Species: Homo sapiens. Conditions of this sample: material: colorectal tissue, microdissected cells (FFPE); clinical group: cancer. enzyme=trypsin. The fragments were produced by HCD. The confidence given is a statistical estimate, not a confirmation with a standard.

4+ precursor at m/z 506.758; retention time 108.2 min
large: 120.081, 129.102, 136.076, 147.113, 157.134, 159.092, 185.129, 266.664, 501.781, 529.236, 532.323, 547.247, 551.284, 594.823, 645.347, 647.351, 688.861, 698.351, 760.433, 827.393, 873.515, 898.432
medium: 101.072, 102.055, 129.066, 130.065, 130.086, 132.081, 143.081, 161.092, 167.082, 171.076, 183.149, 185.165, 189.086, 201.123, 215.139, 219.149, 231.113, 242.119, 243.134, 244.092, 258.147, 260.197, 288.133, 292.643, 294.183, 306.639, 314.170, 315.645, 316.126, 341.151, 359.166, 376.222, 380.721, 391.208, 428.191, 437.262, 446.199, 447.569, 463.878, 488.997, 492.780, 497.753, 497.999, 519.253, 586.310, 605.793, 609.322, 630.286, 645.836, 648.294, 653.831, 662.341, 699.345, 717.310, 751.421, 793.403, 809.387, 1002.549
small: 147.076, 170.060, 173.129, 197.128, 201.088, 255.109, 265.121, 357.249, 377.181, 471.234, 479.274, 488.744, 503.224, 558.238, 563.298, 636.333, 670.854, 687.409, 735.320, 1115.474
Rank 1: DRSSTTSTWELLDQRTK
Probability correct: 99%
Modified residues: none | Chemical formula: C84H138N26O32 | Backbone bonds with an ion: 12 of 16 | From protein: Probable cysteine--tRNA ligase, mitochondrial (CARS2, Q9HA77) | Residues: 542-558 | Order not shown by the fragments: D1-S3, Q14-T16
Ions assigned:
ion	m/z
imm. Q	101.072
imm. E	102.055
y1-H2O	129.102
y1-NH3	130.086
y1	147.113
imm. W	159.092
b2-NH3	255.109
y4-NH3 2+	258.147
b5-H2O 2+	265.121
y4 2+	266.664
b6-H2O 2+	315.645
b3	359.166
y6 2+	380.721
b4-H2O	428.191
y7 2+	437.262
b4	446.199
y8-H2O 2+	492.780
y8 2+	501.781
a5	519.253
b5-H2O	529.236
y4	532.323
b5	547.247
y9-NH3 2+	586.310
y9 2+	594.823
b6-H2O	630.286
y10 2+	645.347
y5	647.351
b6	648.294
y11 2+	688.861
b7-H2O	717.310
b7	735.320
y6	760.433
y7	873.515
y8	1002.549